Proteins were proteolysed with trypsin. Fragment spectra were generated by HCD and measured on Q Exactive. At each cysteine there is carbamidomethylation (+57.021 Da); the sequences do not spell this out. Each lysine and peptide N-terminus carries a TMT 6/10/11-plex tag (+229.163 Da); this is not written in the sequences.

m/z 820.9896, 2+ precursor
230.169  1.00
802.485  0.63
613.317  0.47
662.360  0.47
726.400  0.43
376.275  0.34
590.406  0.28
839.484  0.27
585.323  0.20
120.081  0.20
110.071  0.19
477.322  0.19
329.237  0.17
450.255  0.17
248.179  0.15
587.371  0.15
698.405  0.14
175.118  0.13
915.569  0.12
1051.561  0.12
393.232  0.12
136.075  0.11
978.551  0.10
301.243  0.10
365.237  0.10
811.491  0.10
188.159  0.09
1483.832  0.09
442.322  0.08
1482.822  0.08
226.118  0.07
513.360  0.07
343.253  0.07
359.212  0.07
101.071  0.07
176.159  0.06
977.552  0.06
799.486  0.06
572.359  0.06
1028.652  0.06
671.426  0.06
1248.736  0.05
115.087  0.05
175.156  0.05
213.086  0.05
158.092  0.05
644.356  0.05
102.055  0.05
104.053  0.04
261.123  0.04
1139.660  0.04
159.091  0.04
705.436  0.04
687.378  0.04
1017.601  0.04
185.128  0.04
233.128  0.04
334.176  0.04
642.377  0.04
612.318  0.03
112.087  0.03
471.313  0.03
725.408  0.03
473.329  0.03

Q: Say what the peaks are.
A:
230.169  intact tag
802.485  y5
613.317  b3
726.400  b4
376.275  y1
590.406  y3
839.484  b5
585.323  a3
477.322  y2
450.255  b2
698.405  a4
915.569  y6
1051.561  b7
393.232  b1
136.075  immonium Y
365.237  a1
811.491  a5
1028.652  y7
1248.736  y9
213.086  int PD
705.436  y4
334.176  int GYI

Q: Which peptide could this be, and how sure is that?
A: YGYILPDITK, confident